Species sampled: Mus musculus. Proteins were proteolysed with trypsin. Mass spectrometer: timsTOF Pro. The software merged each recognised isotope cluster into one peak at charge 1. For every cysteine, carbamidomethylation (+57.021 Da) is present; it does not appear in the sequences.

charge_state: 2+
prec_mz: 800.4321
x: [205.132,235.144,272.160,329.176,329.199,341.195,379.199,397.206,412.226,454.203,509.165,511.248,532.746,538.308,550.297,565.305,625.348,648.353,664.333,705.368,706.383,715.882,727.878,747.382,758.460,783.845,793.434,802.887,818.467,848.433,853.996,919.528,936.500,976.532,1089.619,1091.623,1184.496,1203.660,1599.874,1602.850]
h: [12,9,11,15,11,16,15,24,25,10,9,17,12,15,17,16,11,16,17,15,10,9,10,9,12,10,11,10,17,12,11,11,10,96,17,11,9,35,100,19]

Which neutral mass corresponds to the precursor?
A neutral mass of 1598.850 Da follows from (m/z − 1.00728) × 2.

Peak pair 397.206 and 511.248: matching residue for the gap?
A gap of 114.042 fits asparagine (N), residue mass 114.043.

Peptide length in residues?
16 residues long.

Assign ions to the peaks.
341.20 -> y3, 412.23 -> y4, 648.35 -> y6, 705.37 -> y7, 818.47 -> y8, 919.53 -> y9, 976.53 -> y10, 1089.62 -> y11, 1203.66 -> y12, 397.21 -> b4, 511.25 -> b5, 379.20 -> b4-H2O, 664.33 -> b7-NH3, 272.16 -> internal IGT

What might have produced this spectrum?
1. (pyro)-QATINIGTIGHVAHGK, probability 99%

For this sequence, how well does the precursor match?
We calculate m/z 800.4337, so the error is -2.0 ppm.